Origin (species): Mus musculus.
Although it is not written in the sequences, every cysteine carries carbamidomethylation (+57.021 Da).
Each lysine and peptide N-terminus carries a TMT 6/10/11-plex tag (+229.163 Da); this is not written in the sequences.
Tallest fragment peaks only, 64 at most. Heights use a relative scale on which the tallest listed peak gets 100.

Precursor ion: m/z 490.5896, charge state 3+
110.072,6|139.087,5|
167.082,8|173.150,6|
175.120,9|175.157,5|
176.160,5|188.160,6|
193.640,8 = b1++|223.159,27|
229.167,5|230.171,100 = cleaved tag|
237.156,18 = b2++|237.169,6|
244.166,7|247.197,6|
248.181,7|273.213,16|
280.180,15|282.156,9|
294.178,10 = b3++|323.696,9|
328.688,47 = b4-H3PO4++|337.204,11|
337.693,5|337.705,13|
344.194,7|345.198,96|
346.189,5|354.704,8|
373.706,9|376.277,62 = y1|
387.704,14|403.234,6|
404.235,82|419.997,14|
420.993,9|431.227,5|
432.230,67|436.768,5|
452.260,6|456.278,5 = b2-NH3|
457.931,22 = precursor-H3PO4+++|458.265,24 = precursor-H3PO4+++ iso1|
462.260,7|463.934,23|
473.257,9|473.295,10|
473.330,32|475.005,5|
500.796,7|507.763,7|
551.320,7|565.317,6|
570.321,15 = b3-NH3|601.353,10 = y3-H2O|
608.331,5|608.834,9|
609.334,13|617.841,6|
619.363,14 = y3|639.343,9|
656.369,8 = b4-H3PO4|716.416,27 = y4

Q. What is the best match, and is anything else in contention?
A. RSNS(+79.97)PENK 0.99